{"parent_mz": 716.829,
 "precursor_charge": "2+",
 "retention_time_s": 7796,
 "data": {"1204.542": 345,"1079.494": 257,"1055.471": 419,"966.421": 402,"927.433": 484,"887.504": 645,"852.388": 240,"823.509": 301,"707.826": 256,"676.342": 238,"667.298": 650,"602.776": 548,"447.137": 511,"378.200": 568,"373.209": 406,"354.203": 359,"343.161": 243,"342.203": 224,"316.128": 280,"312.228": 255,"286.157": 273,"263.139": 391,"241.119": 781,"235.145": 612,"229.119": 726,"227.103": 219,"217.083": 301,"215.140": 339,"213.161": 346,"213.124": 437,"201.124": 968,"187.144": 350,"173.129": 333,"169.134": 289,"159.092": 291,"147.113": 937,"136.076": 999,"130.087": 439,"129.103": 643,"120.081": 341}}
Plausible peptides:
* VENYFMRDSGSK | 90%
Mods: none | Elemental formula: C61H93N17O21S | Theoretical neutral mass: 1431.6453 Da | Share of listed intensity explained: 49% | Protein: Transcription intermediary factor 1-beta (TRIM28, Q13263) | Precursor neutral mass: 1431.643 Da | Order not fixed by the main ion series: F5-D8, S9-S11
Peak assignments: 136.076 = Y immonium | 201.124 = a2 | 147.113 = y1 | 229.119 = b2 | 667.298 = y11²⁺ | 129.103 = y1-H2O | 378.200 = y4 | 602.776 = y10²⁺ | 927.433 = y8 | 130.087 = y1-NH3 | 1055.471 = b8 | 1204.542 = y10 | 120.081 = F immonium | 707.826 = precursor-H2O²⁺ | 343.161 = b3

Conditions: Material from Homo sapiens was analysed. Recorded for this sample: material: colorectal tissue, microdissected cells (FFPE); clinical group: adenoma. Fragmentation | HCD.